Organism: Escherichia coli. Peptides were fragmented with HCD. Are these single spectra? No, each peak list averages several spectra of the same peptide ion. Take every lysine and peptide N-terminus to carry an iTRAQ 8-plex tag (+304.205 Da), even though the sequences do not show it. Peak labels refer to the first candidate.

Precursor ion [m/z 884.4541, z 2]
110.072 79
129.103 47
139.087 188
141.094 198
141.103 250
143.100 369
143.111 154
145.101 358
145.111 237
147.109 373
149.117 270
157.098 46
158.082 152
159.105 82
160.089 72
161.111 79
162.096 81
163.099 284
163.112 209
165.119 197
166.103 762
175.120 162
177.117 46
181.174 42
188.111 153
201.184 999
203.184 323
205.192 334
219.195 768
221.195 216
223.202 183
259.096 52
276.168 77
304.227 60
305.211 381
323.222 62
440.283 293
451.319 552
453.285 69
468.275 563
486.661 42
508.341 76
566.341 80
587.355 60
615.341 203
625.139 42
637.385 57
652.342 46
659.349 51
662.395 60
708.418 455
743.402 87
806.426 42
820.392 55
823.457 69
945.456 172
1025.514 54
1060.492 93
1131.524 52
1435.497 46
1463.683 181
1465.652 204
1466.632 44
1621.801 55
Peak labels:
| m/z | ion |
|---|---|
| 451.319 | y1 +K |
| 566.341 | y2 +D |
| 637.385 | y3 +A |
| 708.418 | y4 +A |
| 823.457 | y5 +N(deam) |
| 1025.514 | y7 +SD |
| 468.275 | b1 +Y |
| 615.341 | b2 +F |
| 743.402 | b3 +Q |
| 945.456 | b5 +SD |
| 1060.492 | b6 +N(deam) |
| 1131.524 | b7 +A |
| 806.426 | y5-NH3 |
| 440.283 | a1 |
| 587.355 | a2 |
| 305.211 | tag ion |
Candidate peptides: {"YFQSDN(deam)AADK": "99%"}
Intensity explained: 26%
Taxon: Escherichia coli
Order not shown by the fragments: S4-D5